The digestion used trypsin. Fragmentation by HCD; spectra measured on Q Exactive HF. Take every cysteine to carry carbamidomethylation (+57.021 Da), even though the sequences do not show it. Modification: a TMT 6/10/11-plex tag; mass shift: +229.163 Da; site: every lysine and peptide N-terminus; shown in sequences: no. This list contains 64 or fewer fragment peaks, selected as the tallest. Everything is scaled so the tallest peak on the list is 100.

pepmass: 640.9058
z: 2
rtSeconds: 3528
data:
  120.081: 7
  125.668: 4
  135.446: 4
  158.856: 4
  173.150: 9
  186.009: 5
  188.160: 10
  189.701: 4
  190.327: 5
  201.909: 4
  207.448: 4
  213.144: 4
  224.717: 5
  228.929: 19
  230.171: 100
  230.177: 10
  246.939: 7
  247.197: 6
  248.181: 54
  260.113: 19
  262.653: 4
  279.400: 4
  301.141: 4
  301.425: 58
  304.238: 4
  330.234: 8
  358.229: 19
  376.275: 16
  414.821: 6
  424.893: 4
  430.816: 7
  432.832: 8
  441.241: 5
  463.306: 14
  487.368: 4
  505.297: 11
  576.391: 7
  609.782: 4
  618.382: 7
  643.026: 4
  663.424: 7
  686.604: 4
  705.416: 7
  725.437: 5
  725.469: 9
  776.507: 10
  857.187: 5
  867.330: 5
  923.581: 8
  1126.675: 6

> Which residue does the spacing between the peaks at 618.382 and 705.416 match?
Between the peaks lies a gap of 87.034, matching serine (S), for which the residue mass is 87.032.

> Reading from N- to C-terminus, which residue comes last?
Lysine [K].

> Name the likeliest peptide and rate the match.
QFLSISK [confident, 99%]

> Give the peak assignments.
120.081 is imm F, 230.171 is intact tag, 330.234 is a1, 358.229 is b1, 376.275 is y1, 463.306 is y2, 505.297 is b2, 576.391 is y3, 618.382 is b3, 663.424 is y4, 705.416 is b4, 776.507 is y5, 923.581 is y6

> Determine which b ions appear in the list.
b1, b2, b3 and b4.

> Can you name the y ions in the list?
y1, y2, y3, y4, y5 and y6.